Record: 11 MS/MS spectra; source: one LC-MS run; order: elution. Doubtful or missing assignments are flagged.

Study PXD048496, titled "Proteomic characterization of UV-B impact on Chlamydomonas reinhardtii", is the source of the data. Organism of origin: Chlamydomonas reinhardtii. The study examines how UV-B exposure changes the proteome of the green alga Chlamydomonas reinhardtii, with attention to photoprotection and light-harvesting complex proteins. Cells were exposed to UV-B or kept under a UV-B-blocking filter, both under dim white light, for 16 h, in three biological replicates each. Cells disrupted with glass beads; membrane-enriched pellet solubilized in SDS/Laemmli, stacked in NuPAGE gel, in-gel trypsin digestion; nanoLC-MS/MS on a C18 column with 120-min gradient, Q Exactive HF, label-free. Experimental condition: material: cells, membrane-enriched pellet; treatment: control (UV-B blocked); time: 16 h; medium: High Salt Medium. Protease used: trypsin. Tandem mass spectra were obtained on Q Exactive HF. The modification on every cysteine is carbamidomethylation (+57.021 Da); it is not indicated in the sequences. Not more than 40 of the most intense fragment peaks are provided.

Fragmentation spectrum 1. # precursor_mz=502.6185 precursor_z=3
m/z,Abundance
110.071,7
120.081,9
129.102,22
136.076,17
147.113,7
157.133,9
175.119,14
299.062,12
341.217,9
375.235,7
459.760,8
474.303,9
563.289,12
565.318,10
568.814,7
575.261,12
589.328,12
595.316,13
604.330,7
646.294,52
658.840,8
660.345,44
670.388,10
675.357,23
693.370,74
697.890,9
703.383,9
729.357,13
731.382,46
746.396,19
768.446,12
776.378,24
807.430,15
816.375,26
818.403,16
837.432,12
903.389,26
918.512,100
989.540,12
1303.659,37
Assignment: KELVAEIHDKAPR
Match confidence: very low
Fragment ions: 110.071 is H immonium, 175.119 is y1, 670.388 is b6

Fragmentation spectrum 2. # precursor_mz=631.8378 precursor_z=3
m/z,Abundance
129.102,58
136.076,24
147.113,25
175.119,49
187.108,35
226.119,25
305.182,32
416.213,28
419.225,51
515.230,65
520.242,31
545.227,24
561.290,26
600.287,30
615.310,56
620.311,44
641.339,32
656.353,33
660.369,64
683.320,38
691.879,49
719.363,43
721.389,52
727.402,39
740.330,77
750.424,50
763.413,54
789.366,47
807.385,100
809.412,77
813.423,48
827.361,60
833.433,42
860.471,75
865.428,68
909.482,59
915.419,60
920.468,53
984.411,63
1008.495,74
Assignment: no confident match

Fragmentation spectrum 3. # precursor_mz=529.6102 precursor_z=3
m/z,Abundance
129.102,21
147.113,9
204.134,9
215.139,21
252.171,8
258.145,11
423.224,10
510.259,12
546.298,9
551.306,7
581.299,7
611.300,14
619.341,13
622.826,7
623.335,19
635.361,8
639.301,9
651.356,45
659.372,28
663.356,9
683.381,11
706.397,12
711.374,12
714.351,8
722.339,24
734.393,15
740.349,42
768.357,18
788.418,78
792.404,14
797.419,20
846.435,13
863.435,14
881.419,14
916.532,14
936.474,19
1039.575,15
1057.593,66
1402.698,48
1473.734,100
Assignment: none found

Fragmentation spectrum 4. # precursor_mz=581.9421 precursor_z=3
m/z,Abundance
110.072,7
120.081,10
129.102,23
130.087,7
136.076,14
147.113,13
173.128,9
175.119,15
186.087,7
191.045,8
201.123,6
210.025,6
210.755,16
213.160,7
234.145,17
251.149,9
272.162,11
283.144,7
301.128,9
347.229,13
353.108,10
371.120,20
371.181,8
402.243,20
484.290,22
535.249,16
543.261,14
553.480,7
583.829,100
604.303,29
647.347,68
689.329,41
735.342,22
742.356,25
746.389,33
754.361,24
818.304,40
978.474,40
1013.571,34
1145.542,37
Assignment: AGGASSLDWSAHSDGLGR
Match confidence: medium
Fragment ions: 110.072 is H immonium, 175.119 is y1, 186.087 is b3, 371.181 is y7^2+, 402.243 is y4, 543.261 is y10^2+, 604.303 is y6, 735.342 is y14-H2O^2+

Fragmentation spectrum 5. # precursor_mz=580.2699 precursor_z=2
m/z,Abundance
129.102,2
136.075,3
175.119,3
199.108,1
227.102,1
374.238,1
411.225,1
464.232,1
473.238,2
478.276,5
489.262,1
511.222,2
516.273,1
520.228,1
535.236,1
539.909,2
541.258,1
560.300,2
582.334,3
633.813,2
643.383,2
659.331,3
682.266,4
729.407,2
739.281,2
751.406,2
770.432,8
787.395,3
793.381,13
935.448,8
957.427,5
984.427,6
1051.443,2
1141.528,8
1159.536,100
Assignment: no confident match

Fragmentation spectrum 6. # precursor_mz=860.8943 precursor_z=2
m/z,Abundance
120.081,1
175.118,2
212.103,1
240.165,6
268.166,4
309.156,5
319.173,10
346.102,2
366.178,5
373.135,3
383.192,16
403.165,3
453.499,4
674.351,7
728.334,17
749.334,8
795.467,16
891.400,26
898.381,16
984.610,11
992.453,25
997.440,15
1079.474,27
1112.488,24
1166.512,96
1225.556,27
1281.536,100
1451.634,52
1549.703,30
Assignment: not identified

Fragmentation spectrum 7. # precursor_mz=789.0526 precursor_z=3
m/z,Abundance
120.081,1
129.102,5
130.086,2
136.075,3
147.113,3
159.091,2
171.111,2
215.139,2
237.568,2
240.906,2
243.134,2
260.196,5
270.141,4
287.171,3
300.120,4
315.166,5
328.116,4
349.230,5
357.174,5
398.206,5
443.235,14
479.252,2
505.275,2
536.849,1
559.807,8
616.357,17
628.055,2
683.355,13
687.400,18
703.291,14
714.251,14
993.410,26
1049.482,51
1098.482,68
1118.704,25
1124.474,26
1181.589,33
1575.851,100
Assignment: no reliable match

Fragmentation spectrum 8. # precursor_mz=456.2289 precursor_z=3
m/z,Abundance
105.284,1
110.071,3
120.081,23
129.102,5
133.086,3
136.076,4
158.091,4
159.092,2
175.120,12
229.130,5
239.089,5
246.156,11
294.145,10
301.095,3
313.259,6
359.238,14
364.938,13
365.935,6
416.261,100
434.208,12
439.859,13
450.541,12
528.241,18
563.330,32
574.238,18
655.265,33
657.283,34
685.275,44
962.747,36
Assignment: GELKTCDFGLAR
Match confidence: fairly high
Theoretical neutral mass: 1365.6711 Da
Protein: Protein kinase domain-containing protein (CHLRE_07g355400v5, A0A2K3DLM8)
Position in protein: 465-476
Taxon: Chlamydomonas reinhardtii
Fragment ions: 120.081 is F immonium, 158.091 is y1-NH3, 175.120 is y1, 229.130 is y2-NH3, 246.156 is y2, 359.238 is y3, 416.261 is y4, 563.330 is y5

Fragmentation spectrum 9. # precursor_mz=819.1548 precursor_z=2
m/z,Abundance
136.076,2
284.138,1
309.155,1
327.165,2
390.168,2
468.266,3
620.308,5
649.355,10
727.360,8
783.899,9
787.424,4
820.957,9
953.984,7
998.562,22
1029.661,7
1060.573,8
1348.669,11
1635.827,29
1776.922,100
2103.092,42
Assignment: no peptide assigned

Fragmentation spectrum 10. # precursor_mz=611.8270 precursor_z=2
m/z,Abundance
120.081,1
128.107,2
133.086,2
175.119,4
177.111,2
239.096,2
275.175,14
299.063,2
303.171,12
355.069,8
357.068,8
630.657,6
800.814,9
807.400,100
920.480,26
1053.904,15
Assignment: SSKLAGGVSGMTK
Match confidence: very low
Fragment ions: 275.175 is a3, 303.171 is b3, 807.400 is y9, 920.480 is y10

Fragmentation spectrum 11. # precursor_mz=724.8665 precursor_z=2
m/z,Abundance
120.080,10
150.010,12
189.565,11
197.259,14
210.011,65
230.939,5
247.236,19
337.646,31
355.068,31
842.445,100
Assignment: unknown